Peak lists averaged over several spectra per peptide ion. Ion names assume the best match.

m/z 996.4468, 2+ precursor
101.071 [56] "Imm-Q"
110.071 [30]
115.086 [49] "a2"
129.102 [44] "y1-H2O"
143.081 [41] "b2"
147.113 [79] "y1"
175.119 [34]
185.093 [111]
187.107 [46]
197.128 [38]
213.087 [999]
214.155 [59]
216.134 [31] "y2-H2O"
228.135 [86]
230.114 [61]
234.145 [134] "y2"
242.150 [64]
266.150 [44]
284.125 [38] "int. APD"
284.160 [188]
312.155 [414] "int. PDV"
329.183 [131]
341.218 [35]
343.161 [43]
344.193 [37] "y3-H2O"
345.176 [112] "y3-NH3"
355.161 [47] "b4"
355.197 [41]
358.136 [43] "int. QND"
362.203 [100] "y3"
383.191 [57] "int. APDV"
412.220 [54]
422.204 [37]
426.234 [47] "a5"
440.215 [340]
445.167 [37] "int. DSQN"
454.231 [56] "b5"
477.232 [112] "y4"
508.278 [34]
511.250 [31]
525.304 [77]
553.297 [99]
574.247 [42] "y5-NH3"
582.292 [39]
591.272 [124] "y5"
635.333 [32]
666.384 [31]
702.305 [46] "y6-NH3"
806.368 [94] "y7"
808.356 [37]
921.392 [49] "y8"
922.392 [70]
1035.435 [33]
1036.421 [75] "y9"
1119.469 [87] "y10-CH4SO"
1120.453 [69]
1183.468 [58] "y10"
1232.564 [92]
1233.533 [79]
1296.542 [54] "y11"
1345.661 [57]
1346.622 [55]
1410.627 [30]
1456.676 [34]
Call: AAPDVQ[Deamidated]LLM[Oxidation]N[Deamidated]DSQNDQSK
Conf.: firm
Alternative assignments: n/a
Molecular formula: C80H130N22O35S
Calculated mass: 1990.8790 Da
Bonds covered: 13 of 17
Taxon: Escherichia coli

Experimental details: Species sampled: Escherichia coli. Fragmentation technique: HCD.